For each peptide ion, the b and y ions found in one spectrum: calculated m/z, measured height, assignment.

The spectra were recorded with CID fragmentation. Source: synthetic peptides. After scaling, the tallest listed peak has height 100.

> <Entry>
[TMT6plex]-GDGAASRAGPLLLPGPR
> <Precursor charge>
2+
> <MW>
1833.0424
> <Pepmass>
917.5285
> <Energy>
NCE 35
402.22=3 (b2)
426.25=5 (y4)
530.28=1 (b4)
539.33=1 (y5)
648.37=2 (b12++)
652.41=1 (y6)
688.35=1 (b6)
704.91=4 (b13++)
716.92=100 (y15++)
753.44=1 (b14++)
765.50=2 (y7)
774.44=2 (y16++)
830.47=2 (b16++)
844.45=2 (b7)
862.55=2 (y8)
990.61=5 (y10)
1295.73=2 (b12)
1408.81=7 (b13)
1432.84=2 (y15)
1659.94=1 (b16)
$$$$

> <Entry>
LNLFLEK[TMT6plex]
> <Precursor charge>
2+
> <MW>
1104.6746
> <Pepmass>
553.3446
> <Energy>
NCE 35
228.13=25 (b2)
341.22=23 (b3)
376.28=63 (y1)
439.78=12 (y5++)
488.29=40 (b4)
496.80=6 (y6++)
505.32=100 (y2)
601.37=41 (b5)
618.40=82 (y3)
730.41=29 (b6)
765.47=56 (y4)
878.55=24 (y5)
$$$$

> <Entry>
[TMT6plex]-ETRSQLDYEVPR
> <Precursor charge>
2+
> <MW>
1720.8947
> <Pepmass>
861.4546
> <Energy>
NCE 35
272.17=3 (y2)
359.21=2 (b1)
371.24=17 (y3)
530.29=6 (b7++)
616.36=3 (b3)
663.35=100 (y5)
676.34=12 (b9++)
682.35=50 (y11++)
703.39=1 (b4)
725.87=9 (b10++)
774.40=4 (b11++)
778.37=3 (y6)
831.45=25 (b5)
891.46=1 (y7)
944.54=2 (b6)
1019.52=2 (y8)
1059.56=87 (b7)
1106.55=7 (y9)
1222.63=2 (b8)
1351.67=19 (b9)
1363.70=2 (y11)
1450.74=10 (b10)
1547.79=3 (b11)
$$$$

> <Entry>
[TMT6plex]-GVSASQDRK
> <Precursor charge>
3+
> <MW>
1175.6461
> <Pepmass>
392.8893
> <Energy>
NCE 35
152.11=10 (y2++)
303.21=30 (y2)
317.17=40 (y5++)
352.69=10 (y6++)
418.24=30 (y3)
473.29=40 (b3)
515.78=40 (b8++)
544.33=100 (b4)
546.30=30 (y4)
631.36=10 (b5)
633.33=20 (y5)
874.45=10 (b7)
$$$$